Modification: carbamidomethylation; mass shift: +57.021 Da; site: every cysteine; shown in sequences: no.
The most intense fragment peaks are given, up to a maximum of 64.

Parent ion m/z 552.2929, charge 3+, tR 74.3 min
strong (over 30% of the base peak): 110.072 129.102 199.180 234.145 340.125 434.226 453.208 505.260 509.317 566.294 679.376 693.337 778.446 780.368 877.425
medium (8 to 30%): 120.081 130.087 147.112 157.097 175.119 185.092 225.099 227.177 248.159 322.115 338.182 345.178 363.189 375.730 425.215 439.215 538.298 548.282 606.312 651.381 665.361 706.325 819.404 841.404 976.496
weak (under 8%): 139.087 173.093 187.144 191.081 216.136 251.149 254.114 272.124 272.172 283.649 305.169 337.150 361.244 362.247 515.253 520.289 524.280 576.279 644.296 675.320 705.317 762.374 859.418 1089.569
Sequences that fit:
#1 LLDSHLVPSSTAAESK [confident, 99%]
Chemical formula: C71H119N19O26
Theoretical neutral mass: 1653.8574 Da
Precursor mass error: -0.3 ppm
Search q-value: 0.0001
Neutral mass: 1653.857 Da
Residues the ladder does not order: D3-H5
Ions assigned: y9 877.425; b5 566.294; a2 199.180; int LDSH 453.208; b6 679.376; y2 234.145; int DSH 340.125; y8 780.368; imm. H 110.072; y1-H2O 129.102; b7 778.446; y5 505.260; y7 693.337; y4 434.226; a5 538.298; y1 147.112; y9 2+ 439.215; y6 606.312; y10 976.496; int PS-CO 157.097; a6 651.381; int PS 185.092; y14-NH3 2+ 706.325; y3 363.189; y3-H2O 345.178; b5-H2O 548.282; y1-NH3 130.087; int DSH-H2O 322.115; int SH 225.099; int SHL 338.182; b2 227.177; int PSS-H2O 254.114; y8-H2O 762.374; y9-H2O 859.418; b5 2+ 283.649; int HL 251.149; int PSS 272.124; y2-H2O 216.136; y11 1089.569; y3-H2O 2+ 173.093; y7-H2O 675.320

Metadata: Protein digestion was performed with trypsin. Spectrometer: Q Exactive.